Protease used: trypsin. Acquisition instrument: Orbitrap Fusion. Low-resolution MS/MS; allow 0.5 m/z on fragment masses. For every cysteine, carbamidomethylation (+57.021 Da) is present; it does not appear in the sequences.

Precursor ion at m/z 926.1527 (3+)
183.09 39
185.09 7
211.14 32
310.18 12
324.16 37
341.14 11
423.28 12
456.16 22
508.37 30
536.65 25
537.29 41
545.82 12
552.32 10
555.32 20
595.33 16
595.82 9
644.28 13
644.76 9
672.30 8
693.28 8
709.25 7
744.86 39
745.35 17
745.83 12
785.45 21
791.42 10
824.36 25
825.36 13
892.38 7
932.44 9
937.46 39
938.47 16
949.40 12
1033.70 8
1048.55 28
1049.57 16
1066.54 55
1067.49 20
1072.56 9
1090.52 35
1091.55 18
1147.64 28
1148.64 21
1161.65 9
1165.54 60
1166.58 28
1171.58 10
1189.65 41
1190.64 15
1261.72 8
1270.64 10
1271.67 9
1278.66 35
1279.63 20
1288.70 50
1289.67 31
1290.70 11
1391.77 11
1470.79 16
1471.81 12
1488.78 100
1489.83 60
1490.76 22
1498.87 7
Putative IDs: not identified